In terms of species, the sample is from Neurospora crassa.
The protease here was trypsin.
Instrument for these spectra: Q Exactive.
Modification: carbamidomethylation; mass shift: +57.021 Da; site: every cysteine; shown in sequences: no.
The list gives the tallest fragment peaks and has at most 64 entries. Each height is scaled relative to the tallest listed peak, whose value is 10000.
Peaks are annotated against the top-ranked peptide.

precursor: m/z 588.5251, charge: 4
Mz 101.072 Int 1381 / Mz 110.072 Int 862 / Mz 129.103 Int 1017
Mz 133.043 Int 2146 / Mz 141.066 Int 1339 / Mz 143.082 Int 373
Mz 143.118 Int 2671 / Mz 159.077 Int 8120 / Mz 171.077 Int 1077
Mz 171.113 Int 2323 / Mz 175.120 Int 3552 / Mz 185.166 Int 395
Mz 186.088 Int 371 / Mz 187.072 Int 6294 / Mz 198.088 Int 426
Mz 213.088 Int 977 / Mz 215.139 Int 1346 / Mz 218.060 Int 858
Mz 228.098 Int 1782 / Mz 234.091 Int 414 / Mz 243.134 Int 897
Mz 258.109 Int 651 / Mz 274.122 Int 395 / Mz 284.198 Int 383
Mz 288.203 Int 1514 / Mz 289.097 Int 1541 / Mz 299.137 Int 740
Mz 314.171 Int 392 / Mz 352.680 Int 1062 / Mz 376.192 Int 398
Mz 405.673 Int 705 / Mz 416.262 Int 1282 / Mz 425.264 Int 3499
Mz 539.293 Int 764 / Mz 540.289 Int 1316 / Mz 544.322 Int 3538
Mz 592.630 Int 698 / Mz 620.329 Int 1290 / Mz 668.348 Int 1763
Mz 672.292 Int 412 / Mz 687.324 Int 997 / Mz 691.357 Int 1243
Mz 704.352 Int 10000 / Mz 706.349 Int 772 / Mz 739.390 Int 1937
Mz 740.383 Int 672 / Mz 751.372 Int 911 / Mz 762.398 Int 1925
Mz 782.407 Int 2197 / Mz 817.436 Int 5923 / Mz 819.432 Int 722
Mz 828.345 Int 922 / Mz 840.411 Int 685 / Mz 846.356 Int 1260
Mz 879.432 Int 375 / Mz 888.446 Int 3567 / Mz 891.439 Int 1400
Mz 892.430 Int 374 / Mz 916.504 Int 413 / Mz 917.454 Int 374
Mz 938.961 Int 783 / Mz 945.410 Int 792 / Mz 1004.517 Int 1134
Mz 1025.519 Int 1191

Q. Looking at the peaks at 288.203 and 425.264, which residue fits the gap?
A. The interval measures 137.061 and matches histidine (H), residue mass 137.059.

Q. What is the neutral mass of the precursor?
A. 2350.071 Da, i.e. (m/z − 1.00728) × 4.

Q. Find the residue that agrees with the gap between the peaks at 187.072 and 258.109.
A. The gap comes to 71.037. The residue that fits is alanine (A), residue mass 71.037.

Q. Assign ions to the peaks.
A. y1+ at 175.120; y2+ at 288.203; y3+ at 425.264; y4+ at 540.289; y5+ at 668.348; y6+ at 739.390; y9+ at 1025.519; y14++ at 782.407; y16++ at 888.446; y16+++ at 592.630; y17++ at 938.961; b2+ at 187.072; b3+ at 258.109; y16-H2O++ at 879.432; a2+ at 159.077; AGC internal at 289.097; PDGRL internal at 539.293; imm(Q) at 101.072; imm(H) at 110.072; imm(C(cam)) at 133.043

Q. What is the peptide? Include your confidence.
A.
1) DAAGCTPDGRLPDASQAQDHLR, 99%

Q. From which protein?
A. Cytochrome c peroxidase, mitochondrial (ccp-1, Q7SDV9), residues 201 to 222.